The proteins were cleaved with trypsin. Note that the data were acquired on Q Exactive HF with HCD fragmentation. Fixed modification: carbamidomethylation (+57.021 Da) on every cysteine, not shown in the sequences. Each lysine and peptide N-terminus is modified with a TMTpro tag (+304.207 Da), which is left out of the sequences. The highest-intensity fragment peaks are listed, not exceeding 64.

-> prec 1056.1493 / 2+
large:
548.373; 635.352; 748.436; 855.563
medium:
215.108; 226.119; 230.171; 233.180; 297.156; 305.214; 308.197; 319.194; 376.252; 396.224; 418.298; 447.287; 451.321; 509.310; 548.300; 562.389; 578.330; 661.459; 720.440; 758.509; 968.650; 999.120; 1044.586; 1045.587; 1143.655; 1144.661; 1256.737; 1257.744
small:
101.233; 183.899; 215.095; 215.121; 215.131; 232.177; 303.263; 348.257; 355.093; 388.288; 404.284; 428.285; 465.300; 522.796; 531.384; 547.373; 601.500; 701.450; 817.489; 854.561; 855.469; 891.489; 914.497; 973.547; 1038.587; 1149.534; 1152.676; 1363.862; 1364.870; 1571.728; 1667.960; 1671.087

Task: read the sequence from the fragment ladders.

The neutral mass is 2110.284 Da for the 2+ precursor at m/z 1056.1493.

Starting from water plus a proton (19.018), the y series reads from the C-terminus:
y1 451.321: +432.303 = K(+304.21)
y2 548.373: +97.052 = P
y3 661.459: +113.086 = L/I
y4 758.509: +97.050 = P
y5 855.563: +97.054 = P
y6 968.650: +113.087 = L/I
y? 1363.862: +395.212 = an open gap
Subtracting the last y ion from MH+: 747.43 = an open gap

b-ion series, N-terminus onward, starting at 1.007 (a proton):
b1 376.252: +375.245 = A with the terminal +304.21
b2 447.287: +71.035 = A
b3 578.330: +131.043 = M
b4 635.352: +57.022 = G
b5 748.436: +113.084 = L/I
b7 973.547: +225.111 = possibly P + Q
b8 1044.586: +71.039 = A
b9 1143.655: +99.069 = V
b10 1256.737: +113.082 = L/I

From these steps alone: AAMGL[225.111 Da]AVLPPLPK. Any L could be I.

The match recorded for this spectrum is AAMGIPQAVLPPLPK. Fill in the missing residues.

225.111: PQ, 225.111 by calculation
Its calculated mass is 2110.283 Da, and the precursor gives 2110.284.

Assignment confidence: 99%
Peak annotations: y5 at 855.563, b5 at 748.436, y2 at 548.373, b4 at 635.352, a5 at 720.440, b1 at 376.252, b3 at 578.330, internal PQA at 297.156, b2 at 447.287, y1 at 451.321, y4 at 758.509, y3 at 661.459, internal PQ at 226.119, whole tag at 305.214, internal GIPQ at 396.224, b8 iso1 at 1045.587, y6 at 968.650, b9 at 1143.655, b10 at 1256.737, b8 at 1044.586, internal PQAVL at 509.310, internal LPP at 308.197, b7 at 973.547, y10 iso1 at 1364.870, a1 at 348.257, y10 at 1363.862